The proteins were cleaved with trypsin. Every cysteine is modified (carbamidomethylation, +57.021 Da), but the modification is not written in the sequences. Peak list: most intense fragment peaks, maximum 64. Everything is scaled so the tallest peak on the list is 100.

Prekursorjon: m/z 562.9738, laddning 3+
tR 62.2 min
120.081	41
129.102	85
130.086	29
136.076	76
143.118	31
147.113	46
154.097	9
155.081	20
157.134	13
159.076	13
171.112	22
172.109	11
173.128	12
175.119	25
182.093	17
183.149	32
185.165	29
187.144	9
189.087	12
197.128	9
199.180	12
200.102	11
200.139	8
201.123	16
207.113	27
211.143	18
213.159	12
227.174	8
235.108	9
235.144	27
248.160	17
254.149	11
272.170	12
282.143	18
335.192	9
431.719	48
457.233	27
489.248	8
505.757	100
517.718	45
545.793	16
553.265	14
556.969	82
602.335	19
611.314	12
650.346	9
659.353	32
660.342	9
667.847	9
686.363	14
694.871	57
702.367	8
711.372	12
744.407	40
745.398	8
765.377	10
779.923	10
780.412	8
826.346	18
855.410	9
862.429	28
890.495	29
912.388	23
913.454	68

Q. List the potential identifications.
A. QAVANLIDREELSTK (99%)

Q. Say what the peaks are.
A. 129.102 y(1)-18, 556.969 parent-18^3+, 694.871 y(12)^2+, 147.113 y(1), 744.407 y(13)^2+, 659.353 y(11)^2+, 130.086 y(1)-17, 602.335 y(10)^2+, 282.143 b(3)-17, 248.160 y(2), 182.093 b(2)-18, 545.793 y(9)^2+, 686.363 y(12)-17^2+, 611.314 b(11)-18^2+, 711.372 b(13)-18^2+, 200.102 b(2), 172.109 a(2), 779.923 y(14)^2+, 335.192 y(3), 650.346 y(11)-18^2+, 489.248 y(8)^2+

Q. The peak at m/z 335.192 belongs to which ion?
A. The ion y(3) gives the peak at m/z 335.192; it corresponds to the last 3 residues (STK), charge 1+.

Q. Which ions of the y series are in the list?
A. y1, y2, y3, y8, y9, y10, y11, y12, y13 and y14.

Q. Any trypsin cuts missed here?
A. Number missed: 1, directly after R9.